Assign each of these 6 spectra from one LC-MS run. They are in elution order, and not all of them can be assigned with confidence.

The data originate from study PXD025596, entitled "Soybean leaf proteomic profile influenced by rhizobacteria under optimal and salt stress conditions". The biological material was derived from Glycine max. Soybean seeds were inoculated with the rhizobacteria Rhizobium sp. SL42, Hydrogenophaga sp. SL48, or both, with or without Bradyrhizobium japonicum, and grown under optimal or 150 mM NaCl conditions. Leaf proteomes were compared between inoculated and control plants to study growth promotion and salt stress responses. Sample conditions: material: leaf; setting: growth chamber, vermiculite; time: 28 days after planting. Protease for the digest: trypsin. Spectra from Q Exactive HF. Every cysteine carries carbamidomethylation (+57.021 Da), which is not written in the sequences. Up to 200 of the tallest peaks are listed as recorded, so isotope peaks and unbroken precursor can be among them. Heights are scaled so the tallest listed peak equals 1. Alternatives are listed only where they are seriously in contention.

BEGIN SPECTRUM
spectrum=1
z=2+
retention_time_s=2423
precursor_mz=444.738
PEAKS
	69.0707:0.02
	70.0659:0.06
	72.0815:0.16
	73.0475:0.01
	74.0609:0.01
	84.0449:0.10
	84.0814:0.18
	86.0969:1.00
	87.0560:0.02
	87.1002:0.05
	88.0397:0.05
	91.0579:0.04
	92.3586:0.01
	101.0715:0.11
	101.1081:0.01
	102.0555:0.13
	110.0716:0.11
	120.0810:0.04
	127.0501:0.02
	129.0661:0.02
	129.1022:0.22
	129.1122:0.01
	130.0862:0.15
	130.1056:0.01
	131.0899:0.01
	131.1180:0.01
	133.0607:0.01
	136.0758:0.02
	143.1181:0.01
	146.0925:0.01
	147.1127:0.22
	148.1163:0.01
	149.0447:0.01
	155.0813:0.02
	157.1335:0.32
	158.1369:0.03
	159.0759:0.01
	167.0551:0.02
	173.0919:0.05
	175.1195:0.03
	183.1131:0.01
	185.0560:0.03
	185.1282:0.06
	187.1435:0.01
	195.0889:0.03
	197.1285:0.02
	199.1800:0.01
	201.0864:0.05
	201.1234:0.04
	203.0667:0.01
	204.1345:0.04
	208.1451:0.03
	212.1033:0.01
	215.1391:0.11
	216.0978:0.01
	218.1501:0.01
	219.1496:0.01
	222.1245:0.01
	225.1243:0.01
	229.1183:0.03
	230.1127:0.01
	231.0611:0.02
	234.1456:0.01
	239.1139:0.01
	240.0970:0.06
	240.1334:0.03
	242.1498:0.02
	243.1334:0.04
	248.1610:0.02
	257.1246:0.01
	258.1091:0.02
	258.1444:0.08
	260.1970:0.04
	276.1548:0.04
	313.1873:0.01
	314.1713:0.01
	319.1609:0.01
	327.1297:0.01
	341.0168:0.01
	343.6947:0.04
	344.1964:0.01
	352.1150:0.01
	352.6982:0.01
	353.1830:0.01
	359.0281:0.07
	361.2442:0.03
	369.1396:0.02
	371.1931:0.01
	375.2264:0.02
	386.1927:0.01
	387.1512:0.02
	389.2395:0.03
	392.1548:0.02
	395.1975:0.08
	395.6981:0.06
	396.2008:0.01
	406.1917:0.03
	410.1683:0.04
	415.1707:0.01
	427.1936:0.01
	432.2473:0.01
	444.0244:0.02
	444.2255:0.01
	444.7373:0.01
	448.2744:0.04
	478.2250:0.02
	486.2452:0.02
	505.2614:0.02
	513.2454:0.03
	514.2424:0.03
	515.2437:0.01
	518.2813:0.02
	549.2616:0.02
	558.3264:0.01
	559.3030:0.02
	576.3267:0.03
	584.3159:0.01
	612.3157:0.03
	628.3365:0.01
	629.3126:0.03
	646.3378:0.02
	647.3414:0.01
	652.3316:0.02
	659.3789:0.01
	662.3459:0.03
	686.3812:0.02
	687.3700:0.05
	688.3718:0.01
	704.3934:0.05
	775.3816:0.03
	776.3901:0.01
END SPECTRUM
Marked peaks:
ion	m/z
Imm-L/I	86.0969
y(1)-H2O	129.1022
y(1)	147.1127
Imm-K-NH3	84.0814
y(1)-NH3	130.0862
Imm-E	102.0555
a(2)	215.1391
Imm-Q	101.0715
Imm-E-H2O	84.0449
y(2)-H2O	258.1444
Imm-L/I 13C	87.1002
y(2)	276.1548
b(2)	243.1334
y(6)	775.3816
y(3)	389.2395
y(5)-NH3	629.3126
EQE-H2O internal	369.1396
y(4)	518.2813
y(5)	646.3378
EQE internal	387.1512
precursor++	444.7373
y(1) 13C	148.1163
y(5) 13C	647.3414
Imm-K	101.1081
y(6) 13C	776.3901
b(2)-H2O	225.1243
y(1)-NH3 13C	131.0899
b(3)	371.1931
y(1)-H2O 13C	130.1056
b(3)-H2O	353.1830
Assignment: IEQELEK
Confidence: 0.95
Alternative assignments: none
Calculated mass: 887.4600 Da | Bond coverage: 6 of 6
Probable co-eluting peptide: ALQQSTLK/2 at m/z 444.76, with b(2) 185.1282, y(2) 260.1970, b(3) 313.1873, y(3) 361.2442, y(4) 448.2744, y(6) 704.3934

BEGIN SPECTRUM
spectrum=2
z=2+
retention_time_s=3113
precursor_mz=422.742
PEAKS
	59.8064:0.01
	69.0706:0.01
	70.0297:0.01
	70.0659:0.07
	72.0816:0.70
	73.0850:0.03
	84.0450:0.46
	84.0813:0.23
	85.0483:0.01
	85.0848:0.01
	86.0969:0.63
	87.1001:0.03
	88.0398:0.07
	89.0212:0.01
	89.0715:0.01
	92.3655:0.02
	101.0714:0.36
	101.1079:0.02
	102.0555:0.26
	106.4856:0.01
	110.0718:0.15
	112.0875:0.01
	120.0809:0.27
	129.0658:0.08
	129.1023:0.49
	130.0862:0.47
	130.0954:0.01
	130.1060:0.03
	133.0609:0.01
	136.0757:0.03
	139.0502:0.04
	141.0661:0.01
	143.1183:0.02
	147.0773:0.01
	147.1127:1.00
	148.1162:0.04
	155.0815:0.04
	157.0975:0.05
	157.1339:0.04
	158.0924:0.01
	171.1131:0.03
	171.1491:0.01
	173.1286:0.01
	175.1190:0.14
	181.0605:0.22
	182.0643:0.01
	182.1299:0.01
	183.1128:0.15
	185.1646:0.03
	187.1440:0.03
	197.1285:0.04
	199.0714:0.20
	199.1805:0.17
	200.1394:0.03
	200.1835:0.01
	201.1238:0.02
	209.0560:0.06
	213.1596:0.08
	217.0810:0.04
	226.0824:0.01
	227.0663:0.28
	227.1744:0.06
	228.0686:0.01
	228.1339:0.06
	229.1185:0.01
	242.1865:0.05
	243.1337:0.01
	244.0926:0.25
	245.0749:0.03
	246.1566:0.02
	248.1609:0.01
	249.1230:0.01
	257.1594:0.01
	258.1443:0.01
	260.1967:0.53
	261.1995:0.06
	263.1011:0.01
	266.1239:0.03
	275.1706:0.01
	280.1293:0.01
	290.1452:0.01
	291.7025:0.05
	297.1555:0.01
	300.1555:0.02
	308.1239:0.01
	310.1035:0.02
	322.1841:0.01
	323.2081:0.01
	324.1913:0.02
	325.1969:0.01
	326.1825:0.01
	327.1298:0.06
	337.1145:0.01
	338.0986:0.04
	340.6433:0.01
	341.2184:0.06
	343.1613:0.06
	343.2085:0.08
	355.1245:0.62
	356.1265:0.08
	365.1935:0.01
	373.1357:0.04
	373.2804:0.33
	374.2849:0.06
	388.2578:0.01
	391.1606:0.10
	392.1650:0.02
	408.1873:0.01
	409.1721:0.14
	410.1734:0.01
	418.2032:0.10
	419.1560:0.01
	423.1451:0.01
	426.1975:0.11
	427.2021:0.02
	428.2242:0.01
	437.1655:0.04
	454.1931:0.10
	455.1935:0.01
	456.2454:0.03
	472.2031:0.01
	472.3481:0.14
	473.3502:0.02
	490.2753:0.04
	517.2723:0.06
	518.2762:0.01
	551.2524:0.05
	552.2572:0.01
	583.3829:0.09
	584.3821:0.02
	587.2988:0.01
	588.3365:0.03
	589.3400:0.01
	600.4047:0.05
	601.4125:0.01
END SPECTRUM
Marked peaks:
ion	m/z
y(1)	147.1127
Imm-V	72.0816
Imm-L/I	86.0969
b(3)-H2O	355.1245
y(2)	260.1967
y(1)-H2O	129.1023
y(1)-NH3	130.0862
Imm-E-H2O	84.0450
Imm-Q	101.0714
y(3)	373.2804
b(2)-H2O	227.0663
a(1)	102.0555
DQ internal	244.0926
Imm-K-NH3	84.0813
LI-CO internal	199.1805
y(4)	472.3481
b(4)-H2O	454.1931
y(5)-NH3	583.3829
VL internal	213.1596
b(3)-H2O 13C	356.1265
Imm-D	88.0398
LI internal	227.1744
y(3) 13C	374.2849
DQV internal	343.1613
QV internal	228.1339
QVL internal	341.2184
y(2) 13C	261.1995
y(2)-H2O	242.1865
y(5)	600.4047
a(2)	217.0810
y(1) 13C	148.1162
b(3)	373.1357
DQVL internal	456.2454
y(1)-H2O 13C	130.1060
Imm-L/I 13C	87.1001
VL-CO internal	185.1646
Imm-V 13C	73.0850
QV-CO internal	200.1394
b(2)	245.0749
y(4) 13C	473.3502
y(5)-NH3 13C	584.3821
Imm-K	101.1079
b(4)	472.2031
b(4)-H2O 13C	455.1935
y(5) 13C	601.4125
LI-CO internal 13C	200.1835
b(2)-H2O 13C	228.0686
Imm-E-H2O 13C	85.0483
Imm-K-NH3 13C	85.0848
Assignment: EDQVLIK
Confidence: 0.65
Alternative assignments: none

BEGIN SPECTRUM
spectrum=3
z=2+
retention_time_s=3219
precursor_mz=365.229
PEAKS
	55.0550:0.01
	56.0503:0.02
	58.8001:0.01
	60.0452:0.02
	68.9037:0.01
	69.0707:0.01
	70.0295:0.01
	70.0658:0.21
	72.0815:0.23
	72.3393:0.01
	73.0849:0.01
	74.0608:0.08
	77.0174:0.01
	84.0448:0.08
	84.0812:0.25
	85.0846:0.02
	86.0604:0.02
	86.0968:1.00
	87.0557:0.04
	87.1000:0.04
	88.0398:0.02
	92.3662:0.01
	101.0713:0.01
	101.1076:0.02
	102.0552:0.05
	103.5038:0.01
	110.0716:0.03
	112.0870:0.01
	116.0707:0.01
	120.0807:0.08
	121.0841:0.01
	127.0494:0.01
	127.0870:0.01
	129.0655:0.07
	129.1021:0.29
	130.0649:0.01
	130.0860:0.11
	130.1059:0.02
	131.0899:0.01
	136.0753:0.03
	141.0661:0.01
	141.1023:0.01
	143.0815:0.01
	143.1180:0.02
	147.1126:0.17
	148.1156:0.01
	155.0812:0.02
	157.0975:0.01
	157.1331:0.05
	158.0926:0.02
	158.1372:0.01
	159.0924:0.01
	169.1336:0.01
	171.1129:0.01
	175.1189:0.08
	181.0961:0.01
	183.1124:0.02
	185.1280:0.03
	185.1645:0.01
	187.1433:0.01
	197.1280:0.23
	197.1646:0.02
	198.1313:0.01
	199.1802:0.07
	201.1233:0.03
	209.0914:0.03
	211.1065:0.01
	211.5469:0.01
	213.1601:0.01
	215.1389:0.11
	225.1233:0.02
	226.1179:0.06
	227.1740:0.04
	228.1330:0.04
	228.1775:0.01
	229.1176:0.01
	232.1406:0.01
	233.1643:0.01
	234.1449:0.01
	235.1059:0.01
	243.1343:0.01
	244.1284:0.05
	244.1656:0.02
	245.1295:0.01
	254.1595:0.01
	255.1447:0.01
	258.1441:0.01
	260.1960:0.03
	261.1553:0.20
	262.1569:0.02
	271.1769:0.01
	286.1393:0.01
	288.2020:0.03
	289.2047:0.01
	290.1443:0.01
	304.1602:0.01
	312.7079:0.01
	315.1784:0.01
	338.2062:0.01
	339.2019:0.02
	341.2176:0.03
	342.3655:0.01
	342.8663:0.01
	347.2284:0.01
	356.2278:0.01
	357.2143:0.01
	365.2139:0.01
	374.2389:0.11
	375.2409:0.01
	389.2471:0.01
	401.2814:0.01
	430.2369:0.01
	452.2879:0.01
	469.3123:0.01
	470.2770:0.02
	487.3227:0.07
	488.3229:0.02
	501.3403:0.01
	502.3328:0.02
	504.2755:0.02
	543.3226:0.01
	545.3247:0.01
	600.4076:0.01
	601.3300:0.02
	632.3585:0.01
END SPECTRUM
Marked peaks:
ion	m/z
Imm-L/I	86.0968
y(1)-H2O	129.1021
Imm-K-NH3	84.0812
y(1)	147.1126
y(1)-NH3	130.0860
Imm-E-H2O	84.0448
Imm-E	102.0552
a(2)	87.0557
b(3)	228.1330
Imm-L/I 13C	87.1000
b(4)	341.2176
y(2)	260.1960
y(1)-H2O 13C	130.1059
Imm-K	101.1076
Imm-K-NH3 13C	85.0846
y(1)-NH3 13C	131.0899
y(1) 13C	148.1156
Assignment: GGLLELK
Confidence: 0.40
Alternative assignments: none

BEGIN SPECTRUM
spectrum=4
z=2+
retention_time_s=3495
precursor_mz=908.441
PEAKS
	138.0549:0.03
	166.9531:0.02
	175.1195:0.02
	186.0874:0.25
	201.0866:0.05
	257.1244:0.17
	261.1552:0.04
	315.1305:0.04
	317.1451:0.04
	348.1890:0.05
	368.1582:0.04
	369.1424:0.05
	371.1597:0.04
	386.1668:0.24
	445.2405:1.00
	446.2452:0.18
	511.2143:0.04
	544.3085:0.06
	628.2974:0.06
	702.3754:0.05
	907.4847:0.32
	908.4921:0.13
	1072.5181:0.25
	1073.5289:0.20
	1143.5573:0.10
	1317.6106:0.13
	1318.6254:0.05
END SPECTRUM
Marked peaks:
ion	m/z
y(5)	445.2405
y(12)	1072.5181
b(2)	186.0874
b(4)	386.1668
y(12) 13C	1073.5289
y(5) 13C	446.2452
b(3)	257.1244
y(13)	1143.5573
y(6)	544.3085
b(4)-NH3	369.1424
y(4)	348.1890
y(8)	702.3754
AE internal	201.0866
SASA internal	317.1451
y(3)	261.1552
NAE internal	315.1305
b(4)-H2O	368.1582
Assignment: ANAEISSAPDSASAVPSGGK
Confidence: 0.98
Alternative assignments: none
Calculated mass: 1814.8646 Da | Bond coverage: 10 of 19 | Organism: Glycine max

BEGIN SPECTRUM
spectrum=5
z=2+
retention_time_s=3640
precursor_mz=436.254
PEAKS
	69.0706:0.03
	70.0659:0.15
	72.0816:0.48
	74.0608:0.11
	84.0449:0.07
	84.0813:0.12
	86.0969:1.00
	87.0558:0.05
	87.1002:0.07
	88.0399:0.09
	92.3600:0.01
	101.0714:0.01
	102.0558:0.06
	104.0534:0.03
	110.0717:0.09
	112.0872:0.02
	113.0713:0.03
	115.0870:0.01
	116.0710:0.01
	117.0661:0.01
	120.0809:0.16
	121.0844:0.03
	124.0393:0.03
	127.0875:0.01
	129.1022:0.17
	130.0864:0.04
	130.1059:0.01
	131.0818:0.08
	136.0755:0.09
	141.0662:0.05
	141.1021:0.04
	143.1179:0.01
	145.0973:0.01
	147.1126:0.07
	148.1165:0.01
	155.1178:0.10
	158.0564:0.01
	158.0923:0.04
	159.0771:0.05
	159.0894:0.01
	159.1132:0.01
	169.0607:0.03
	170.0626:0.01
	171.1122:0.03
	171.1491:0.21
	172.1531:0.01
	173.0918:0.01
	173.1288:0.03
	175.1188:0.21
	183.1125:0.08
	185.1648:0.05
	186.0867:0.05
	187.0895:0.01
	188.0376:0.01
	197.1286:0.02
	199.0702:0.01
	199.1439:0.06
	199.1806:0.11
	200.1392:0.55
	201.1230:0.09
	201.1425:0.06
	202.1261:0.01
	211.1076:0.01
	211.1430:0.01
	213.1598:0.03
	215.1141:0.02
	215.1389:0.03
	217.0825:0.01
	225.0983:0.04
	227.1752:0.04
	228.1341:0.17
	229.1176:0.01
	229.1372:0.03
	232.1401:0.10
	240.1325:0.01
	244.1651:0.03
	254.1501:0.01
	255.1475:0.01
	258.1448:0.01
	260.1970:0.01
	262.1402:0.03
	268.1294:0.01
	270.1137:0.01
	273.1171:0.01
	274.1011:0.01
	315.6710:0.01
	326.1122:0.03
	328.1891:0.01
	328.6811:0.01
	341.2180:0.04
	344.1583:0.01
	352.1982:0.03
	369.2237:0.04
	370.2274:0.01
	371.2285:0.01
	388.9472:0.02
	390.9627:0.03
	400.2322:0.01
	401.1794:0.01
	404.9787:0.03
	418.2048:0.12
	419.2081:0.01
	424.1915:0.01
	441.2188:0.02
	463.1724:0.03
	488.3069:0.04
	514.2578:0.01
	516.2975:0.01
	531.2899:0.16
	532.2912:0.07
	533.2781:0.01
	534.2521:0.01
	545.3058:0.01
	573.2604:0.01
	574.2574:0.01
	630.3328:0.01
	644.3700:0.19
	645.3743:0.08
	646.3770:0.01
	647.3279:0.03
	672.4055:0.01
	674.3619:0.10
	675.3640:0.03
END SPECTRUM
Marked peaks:
ion	m/z
Imm-L/I	86.0969
a(2)	200.1392
y(1)	175.1188
y(6)	644.3700
b(2)	228.1341
y(5)	531.2899
y(4)	418.2048
II-CO internal	199.1806
y(2)	232.1401
y(6) 13C	645.3743
Imm-L/I 13C	87.1002
y(5) 13C	532.2912
Imm-E-H2O	84.0449
Imm-E	102.0558
a(2) 13C	201.1425
a(1)	87.0558
y(1)-NH3	158.0923
II internal	227.1752
b(3)	341.2180
b(2) 13C	229.1372
LG internal	171.1122
y(2)-NH3	215.1141
Imm-R-NH3	112.0872
y(4) 13C	419.2081
b(2)-NH3	211.1076
y(4)-NH3	401.1794
y(5)-NH3	514.2578
y(6) 13C2	646.3770
LG-CO internal	143.1179
y(3)-NH3	344.1583
Assignment: NIILGEGR
Confidence: 0.70
Alternative assignments: none

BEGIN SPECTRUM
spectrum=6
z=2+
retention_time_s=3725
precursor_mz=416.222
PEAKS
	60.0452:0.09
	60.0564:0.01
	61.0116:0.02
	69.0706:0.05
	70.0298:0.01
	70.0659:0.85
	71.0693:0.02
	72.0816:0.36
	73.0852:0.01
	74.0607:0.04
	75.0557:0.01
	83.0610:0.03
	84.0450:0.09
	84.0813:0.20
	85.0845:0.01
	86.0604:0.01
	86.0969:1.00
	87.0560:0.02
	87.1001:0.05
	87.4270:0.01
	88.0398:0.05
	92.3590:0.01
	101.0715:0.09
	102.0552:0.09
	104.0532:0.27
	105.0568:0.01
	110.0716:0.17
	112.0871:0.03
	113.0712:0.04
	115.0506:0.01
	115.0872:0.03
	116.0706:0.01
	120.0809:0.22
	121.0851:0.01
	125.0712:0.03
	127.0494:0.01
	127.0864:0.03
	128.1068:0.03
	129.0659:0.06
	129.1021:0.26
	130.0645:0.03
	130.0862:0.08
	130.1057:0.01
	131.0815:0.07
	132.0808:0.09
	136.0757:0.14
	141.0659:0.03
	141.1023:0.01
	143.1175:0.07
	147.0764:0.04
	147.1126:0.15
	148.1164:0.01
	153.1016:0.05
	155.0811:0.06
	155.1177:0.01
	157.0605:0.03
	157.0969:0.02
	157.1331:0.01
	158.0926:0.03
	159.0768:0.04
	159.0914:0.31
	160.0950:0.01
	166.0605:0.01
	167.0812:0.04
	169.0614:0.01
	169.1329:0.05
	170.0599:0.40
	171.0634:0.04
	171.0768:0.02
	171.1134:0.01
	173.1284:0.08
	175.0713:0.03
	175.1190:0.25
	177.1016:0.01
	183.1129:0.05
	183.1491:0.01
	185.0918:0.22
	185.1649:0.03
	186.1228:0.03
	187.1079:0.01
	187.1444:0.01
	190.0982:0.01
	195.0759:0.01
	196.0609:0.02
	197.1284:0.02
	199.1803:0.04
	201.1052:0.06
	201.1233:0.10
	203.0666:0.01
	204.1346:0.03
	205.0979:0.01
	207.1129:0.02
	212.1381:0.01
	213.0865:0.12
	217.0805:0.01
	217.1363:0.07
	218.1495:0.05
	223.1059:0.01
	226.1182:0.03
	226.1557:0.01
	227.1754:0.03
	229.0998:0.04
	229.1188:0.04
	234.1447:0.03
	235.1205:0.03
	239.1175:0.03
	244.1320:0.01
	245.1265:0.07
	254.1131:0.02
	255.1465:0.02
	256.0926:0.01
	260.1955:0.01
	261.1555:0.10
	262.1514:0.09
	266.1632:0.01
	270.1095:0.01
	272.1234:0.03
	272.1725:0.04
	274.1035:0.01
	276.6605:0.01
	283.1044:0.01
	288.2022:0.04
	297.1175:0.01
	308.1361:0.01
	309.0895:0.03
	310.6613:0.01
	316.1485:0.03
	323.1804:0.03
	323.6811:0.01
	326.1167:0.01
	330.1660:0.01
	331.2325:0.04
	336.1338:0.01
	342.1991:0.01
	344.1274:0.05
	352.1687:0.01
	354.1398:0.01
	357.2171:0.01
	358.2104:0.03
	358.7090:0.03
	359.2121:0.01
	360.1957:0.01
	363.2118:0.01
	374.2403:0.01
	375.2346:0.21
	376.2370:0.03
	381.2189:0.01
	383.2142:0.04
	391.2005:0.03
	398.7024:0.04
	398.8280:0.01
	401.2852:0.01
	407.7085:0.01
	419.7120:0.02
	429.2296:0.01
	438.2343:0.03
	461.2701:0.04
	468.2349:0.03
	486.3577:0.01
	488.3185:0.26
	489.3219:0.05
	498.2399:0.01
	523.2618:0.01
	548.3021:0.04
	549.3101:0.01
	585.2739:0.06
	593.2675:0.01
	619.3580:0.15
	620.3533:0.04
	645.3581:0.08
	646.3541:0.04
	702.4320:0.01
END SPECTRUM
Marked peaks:
ion	m/z
Imm-L/I	86.0969
Imm-P	70.0659
Imm-M	104.0532
y(4)	488.3185
y(1)	175.1190
a(2)	185.0918
y(3)	375.2346
y(5)	619.3580
b(2)	213.0865
LS internal	201.1233
Imm-S	60.0452
y(2)	262.1514
LS-CO internal	173.1284
y(2)-NH3	245.1265
PM-CO internal	201.1052
y(4) 13C	489.3219
b(3)	344.1274
Imm-L/I 13C	87.1001
LS-H2O internal	183.1129
a(1)	88.0398
IL-CO internal	199.1803
PM internal	229.0998
y(6)++	358.7090
IL internal	227.1754
y(3)-NH3	358.2104
Imm-R-NH3	112.0871
y(1)-NH3	158.0926
y(3) 13C	376.2370
Imm-P 13C	71.0693
y(6)++ 13C	359.2121
precursor-NH3++	407.7085
b(2)-H2O	195.0759
Imm-M 13C	105.0568
b(3)-H2O	326.1167
Assignment: DPMILSR
Confidence: 0.90
Alternative assignments: none
Calculated mass: 830.4320 Da | Bond coverage: 6 of 6